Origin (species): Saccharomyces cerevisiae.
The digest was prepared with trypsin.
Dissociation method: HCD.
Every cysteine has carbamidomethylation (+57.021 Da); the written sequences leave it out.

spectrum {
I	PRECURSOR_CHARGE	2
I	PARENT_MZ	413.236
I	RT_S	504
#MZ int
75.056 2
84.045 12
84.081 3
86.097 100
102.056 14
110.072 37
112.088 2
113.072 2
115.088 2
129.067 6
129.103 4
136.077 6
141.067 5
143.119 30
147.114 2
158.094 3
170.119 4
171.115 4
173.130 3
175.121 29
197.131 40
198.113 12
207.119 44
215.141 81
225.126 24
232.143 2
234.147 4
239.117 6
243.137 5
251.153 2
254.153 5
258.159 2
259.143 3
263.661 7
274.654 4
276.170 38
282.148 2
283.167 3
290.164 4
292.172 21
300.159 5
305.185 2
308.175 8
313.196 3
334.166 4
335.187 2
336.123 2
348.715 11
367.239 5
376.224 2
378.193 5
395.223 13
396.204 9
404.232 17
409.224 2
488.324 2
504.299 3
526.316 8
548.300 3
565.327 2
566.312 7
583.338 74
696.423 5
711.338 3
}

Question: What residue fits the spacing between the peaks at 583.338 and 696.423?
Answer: The gap comes to 113.085. The residue that fits is leucine or isoleucine (L/I), residue mass 113.084.

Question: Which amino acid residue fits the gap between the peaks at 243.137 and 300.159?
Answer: Spacing 57.022 -> glycine (G), residue mass 57.021.

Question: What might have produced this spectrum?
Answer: ELGIHTR [98%]

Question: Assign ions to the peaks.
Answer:
86.10,imm. L/I
215.14,a2
583.34,y5
276.17,y2
110.07,imm. H
143.12,internal LG-CO
175.12,y1
225.13,b2-H2O
292.17,y5 2+
404.23,precursor-H2O 2+
102.06,a1
395.22,y3-H2O
84.05,imm. E-H2O
348.72,y6 2+
396.20,y3-NH3
526.32,y4
308.18,internal GIH
263.66,y4 2+
566.31,y5-NH3
239.12,internal HT
243.14,b2
300.16,b3
696.42,y6
171.12,internal LG
259.14,y2-NH3
283.17,y5-H2O 2+
158.09,y1-NH3
565.33,y5-H2O
409.22,internal GIHT
258.16,y2-H2O
112.09,imm. R-NH3
251.15,internal IH
282.15,b3-H2O

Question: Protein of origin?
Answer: 5-methyltetrahydropteroyltriglutamate--homocysteine methyltransferase (MET6, P05694), residues 156 to 162.

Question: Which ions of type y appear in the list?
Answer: y1, y2, y4, y5 and y6.